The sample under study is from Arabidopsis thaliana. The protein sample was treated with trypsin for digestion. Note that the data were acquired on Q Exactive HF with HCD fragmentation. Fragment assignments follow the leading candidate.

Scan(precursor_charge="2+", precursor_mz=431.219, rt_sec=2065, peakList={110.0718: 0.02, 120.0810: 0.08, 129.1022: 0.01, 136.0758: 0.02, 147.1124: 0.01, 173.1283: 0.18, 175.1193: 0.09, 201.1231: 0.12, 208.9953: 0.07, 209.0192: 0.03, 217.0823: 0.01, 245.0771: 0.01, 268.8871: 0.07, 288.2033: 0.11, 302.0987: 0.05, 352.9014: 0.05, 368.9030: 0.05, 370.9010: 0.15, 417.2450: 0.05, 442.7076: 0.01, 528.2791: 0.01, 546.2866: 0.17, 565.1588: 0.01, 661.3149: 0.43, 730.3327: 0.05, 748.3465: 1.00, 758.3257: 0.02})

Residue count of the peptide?
7 residues long.

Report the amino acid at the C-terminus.
Arginine (R)

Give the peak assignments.
| m/z | ion |
|---|---|
| 175.12 | y1 +R |
| 288.20 | y2 +L |
| 417.25 | y3 +E |
| 546.29 | y4 +E |
| 661.31 | y5 +D |
| 748.35 | y6 +S |
| 201.12 | b2 +IS |
| 528.28 | y4-H2O |
| 730.33 | y6-H2O |
| 173.13 | a2 |
| 217.08 | internal DE-CO |
| 245.08 | internal DE |

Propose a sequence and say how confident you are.
ISDEELR - firm, 99%